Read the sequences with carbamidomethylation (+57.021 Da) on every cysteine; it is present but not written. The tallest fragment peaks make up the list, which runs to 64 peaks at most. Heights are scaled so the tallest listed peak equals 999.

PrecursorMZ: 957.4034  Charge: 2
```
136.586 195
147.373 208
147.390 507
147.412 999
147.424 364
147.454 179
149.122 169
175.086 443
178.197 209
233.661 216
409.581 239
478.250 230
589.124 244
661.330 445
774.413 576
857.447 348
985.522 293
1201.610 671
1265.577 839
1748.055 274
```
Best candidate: GM[+15.9949]WEESEQM[+15.9949]LSEAQAR
How sure: uncertain
Also possible: none close
Labelled peaks: 661.33 [y6], 774.41 [y7 +L], 1265.58 [y11], 857.45 [y8-CH4SO]

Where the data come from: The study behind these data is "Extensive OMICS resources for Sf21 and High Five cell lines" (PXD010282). Species listed for the study: Spodoptera frugiperda and Trichoplusia ni. Recorded for this sample: strain: High Five; material: cells; extract: tryptic peptides, high pH reversed-phase prefractionated; method: MaxQuant Andromeda peak list, HCD FTMS. Digested with trypsin. Peaks come from MaxQuant's processed lists, in which most multiply charged fragments are given as 1+.